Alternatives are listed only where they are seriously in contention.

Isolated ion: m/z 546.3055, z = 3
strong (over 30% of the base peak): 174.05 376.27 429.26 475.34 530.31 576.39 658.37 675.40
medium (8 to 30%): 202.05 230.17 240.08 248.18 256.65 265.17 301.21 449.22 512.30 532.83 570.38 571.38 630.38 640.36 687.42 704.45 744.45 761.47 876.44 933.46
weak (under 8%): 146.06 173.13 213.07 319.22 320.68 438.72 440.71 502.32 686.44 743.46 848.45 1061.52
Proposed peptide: [TMT6plex]-AQTQW[Dioxidation]GQTVK[TMT6plex]
Reliability: 90%
Other contenders: none in contention
PTMs: a TMT 6/10/11-plex tag on the N-terminus, dioxidation on W5 and a TMT 6/10/11-plex tag on K10
Chemical formula: C66[13C]8H119N17[15N]2O22
Matched intensity: 70%
Backbone bonds with an ion: 9 of 9
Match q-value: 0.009
Protein's organism: Chaetomium thermophilum
Observed mass: 1635.895 Da
Stretches of unproven order: none
Peak assignments:
| m/z | ion |
|---|---|
| 230.17 | whole tag |
| 301.21 | b1 |
| 376.27 | y1 |
| 429.26 | b2 |
| 475.34 | y2 |
| 502.32 | a3 |
| 512.30 | b3-H2O |
| 530.31 | b3 |
| 576.39 | y3 |
| 630.38 | a4 |
| 640.36 | b4-H2O |
| 658.37 | b4 |
| 686.44 | y4-H2O |
| 687.42 | y4-NH3 |
| 704.45 | y4 |
| 743.46 | y5-H2O |
| 744.45 | y5-NH3 |
| 761.47 | y5 |
| 848.45 | a5 |
| 876.44 | b5 |
| 933.46 | b6 |
| 1061.52 | b7 |

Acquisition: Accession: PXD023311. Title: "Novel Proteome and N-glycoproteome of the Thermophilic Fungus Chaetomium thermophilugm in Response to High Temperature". Sample organism: Thermochaetoides thermophila. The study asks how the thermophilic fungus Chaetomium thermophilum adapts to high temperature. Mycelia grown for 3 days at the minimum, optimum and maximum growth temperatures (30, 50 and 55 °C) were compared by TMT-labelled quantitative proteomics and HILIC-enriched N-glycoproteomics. Experimental condition: strain: CGMCC 3.17990; material: mycelium; medium: CCM medium; time: 3 days growth; temperature: 30, 50 and 55 °C mixed in one TMT set; fraction: 16. Digestion protease: trypsin. Note that the data were acquired on Q Exactive Plus with HCD fragmentation.